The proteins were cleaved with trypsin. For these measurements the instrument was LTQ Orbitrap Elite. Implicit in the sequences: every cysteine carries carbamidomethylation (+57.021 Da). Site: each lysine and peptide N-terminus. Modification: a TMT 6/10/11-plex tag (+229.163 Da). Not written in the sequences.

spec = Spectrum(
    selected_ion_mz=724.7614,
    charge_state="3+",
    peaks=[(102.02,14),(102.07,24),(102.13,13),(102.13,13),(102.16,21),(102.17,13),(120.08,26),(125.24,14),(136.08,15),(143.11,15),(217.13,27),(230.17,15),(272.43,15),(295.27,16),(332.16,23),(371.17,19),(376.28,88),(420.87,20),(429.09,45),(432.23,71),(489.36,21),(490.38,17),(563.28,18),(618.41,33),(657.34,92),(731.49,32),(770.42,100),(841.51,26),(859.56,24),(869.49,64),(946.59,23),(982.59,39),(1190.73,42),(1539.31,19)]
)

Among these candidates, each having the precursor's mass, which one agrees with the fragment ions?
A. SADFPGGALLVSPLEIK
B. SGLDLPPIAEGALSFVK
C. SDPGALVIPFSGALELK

Option C.

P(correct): 99%
Marked peaks: 120.08 -> immonium F | 230.17 -> intact tag | 332.16 -> internal PFS | 376.28 -> y1 | 432.23 -> b2 | 489.36 -> y2 | 618.41 -> y3 | 657.34 -> b5 | 731.49 -> y4 | 770.42 -> b6 | 859.56 -> y6 | 869.49 -> b7 | 946.59 -> y7 | 982.59 -> b8